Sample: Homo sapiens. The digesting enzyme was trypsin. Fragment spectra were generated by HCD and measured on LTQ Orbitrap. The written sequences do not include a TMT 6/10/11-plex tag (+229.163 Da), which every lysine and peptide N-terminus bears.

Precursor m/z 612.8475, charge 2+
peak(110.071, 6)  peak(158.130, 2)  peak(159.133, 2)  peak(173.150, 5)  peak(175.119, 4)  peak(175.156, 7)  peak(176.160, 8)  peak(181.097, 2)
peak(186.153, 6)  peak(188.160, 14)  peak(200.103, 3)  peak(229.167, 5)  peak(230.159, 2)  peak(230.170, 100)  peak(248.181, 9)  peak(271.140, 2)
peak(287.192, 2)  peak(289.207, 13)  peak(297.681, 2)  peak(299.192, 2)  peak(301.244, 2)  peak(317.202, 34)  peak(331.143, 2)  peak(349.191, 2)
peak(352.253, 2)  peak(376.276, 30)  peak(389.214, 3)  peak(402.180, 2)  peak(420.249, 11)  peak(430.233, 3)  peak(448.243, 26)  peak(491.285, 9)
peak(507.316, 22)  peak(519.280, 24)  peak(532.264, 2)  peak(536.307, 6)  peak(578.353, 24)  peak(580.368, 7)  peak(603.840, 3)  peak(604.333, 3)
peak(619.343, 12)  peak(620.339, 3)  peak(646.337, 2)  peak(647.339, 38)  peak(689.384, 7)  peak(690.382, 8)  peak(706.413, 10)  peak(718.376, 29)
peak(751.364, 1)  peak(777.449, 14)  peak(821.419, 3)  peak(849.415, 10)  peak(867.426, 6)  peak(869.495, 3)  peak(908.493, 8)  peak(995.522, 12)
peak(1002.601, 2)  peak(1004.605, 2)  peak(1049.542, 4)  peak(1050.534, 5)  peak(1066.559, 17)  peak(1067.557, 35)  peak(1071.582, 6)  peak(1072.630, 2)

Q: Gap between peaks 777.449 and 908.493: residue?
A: Subtraction gives 131.044, which matches the residue mass of methionine (M) (131.040).

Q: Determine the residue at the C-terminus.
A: Lysine, symbol K.

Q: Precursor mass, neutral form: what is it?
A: 1223.680 Da, found by subtracting 1.00728 from the m/z and multiplying the difference by 2.

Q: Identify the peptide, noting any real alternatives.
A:
#1 SMAQAMK, probability 99%

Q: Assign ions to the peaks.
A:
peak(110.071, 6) [unknown]  peak(158.130, 2) [unknown]  peak(159.133, 2) [unknown]  peak(173.150, 5) [unknown]  peak(175.119, 4) [unknown]  peak(175.156, 7) [unknown]  peak(176.160, 8) [unknown]  peak(181.097, 2) [unknown]
peak(186.153, 6) [unknown]  peak(188.160, 14) [unknown]  peak(200.103, 3) [int(AQ)]  peak(229.167, 5) [unknown]  peak(230.159, 2) [unknown]  peak(230.170, 100) [tag ion]  peak(248.181, 9) [unknown]  peak(271.140, 2) [int(AQA)]
peak(287.192, 2) [unknown]  peak(289.207, 13) [a1]  peak(297.681, 2) [unknown]  peak(299.192, 2) [unknown]  peak(301.244, 2) [unknown]  peak(317.202, 34) [b1]  peak(331.143, 2) [int(MAQ)]  peak(349.191, 2) [unknown]
peak(352.253, 2) [unknown]  peak(376.276, 30) [y1]  peak(389.214, 3) [unknown]  peak(402.180, 2) [int(MAQA)]  peak(420.249, 11) [a2]  peak(430.233, 3) [b2-H2O]  peak(448.243, 26) [b2]  peak(491.285, 9) [a3]
peak(507.316, 22) [y2]  peak(519.280, 24) [b3]  peak(532.264, 2) [unknown]  peak(536.307, 6) [unknown]  peak(578.353, 24) [y3]  peak(580.368, 7) [unknown]  peak(603.840, 3) [precursor-H2O 2+]  peak(604.333, 3) [precursor-NH3 2+]
peak(619.343, 12) [a4]  peak(620.339, 3) [unknown]  peak(646.337, 2) [unknown]  peak(647.339, 38) [b4]  peak(689.384, 7) [y4-NH3]  peak(690.382, 8) [a5]  peak(706.413, 10) [y4]  peak(718.376, 29) [b5]
peak(751.364, 1) [unknown]  peak(777.449, 14) [y5]  peak(821.419, 3) [a6]  peak(849.415, 10) [b6]  peak(867.426, 6) [unknown]  peak(869.495, 3) [unknown]  peak(908.493, 8) [y6]  peak(995.522, 12) [unknown]
peak(1002.601, 2) [unknown]  peak(1004.605, 2) [unknown]  peak(1049.542, 4) [unknown]  peak(1050.534, 5) [unknown]  peak(1066.559, 17) [unknown]  peak(1067.557, 35) [unknown]  peak(1071.582, 6) [unknown]  peak(1072.630, 2) [unknown]

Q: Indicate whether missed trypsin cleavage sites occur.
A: The peptide contains none.

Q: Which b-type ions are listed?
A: b1, b2, b3, b4, b5 and b6.